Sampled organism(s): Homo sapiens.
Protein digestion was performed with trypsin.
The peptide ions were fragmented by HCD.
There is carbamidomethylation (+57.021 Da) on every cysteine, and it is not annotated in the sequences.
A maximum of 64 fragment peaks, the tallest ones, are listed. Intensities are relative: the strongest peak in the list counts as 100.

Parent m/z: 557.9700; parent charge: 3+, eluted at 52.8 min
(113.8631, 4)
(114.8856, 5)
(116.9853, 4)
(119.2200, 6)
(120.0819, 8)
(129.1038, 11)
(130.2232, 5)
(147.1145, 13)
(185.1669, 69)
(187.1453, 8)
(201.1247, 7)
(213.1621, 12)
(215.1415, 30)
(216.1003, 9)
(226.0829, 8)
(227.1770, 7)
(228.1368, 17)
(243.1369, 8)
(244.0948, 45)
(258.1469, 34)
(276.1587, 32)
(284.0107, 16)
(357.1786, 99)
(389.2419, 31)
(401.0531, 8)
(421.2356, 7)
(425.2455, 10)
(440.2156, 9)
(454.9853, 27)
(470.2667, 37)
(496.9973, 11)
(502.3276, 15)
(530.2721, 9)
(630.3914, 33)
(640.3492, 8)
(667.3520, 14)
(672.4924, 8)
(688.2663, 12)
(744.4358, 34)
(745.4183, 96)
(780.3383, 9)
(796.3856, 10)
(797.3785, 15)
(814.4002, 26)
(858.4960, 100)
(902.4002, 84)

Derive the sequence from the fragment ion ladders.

Charge 3+ and m/z 557.9700 put the neutral mass of the precursor at 1670.888 Da.

y series (read from the C-terminus; start 19.018, water plus a proton):
y1 147.1145: +128.0967 = K
y2 276.1587: +129.0442 = E
y3 389.2419: +113.0832 = L/I
y4 502.3276: +113.0857 = L/I
y5 630.3914: +128.0638 = Q
y6 745.4183: +115.0269 = a mass that would fit D
y7 858.4960: +113.0777 = L/I
Gap between the last y ion and the whole peptide (MH+): 813.40 = a stretch that the mass alone does not identify

b ions read from the N-terminal end; the starting point is a proton (1.007):
b2 228.1368: +227.1295 = a gap (could be A + R, or L/I + N, or Q + V, in either order)
b3 357.1786: +129.0418 = E
b4 470.2667: +113.0881 = L/I
b 814.4002: +344.1335 = a stretch that the mass alone does not identify

Result: [227.1295 Da]EL[344.1335 Da]L[115.0269 Da]QLLEK, incomplete where a mass is shown. I and L are not distinguished.

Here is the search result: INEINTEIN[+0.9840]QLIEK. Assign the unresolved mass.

- IN: calculated 227.127, observed 227.1295
- NTE: calculated 344.133, observed 344.1335
- N[+0.9840]: calculated 115.027, observed 115.0269
The peptide's calculated mass is 1670.873 Da.

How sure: 95%
Fragment annotation: 129.10 = y1-H2O; 147.11 = y1; 215.14 = internal EI-CO; 216.10 = internal NT; 226.08 = internal NE-H2O; 227.18 = internal LI; 228.14 = b2; 243.14 = internal EI; 244.09 = internal NE; 258.15 = y2-H2O; 276.16 = y2; 357.18 = b3; 389.24 = y3; 421.24 = y7-NH3++; 470.27 = b4; 502.33 = y4; 630.39 = y5; 667.35 = b6-H2O; 745.42 = y6; 796.39 = b7-H2O; 797.38 = b7-NH3; 814.40 = b7; 858.50 = y7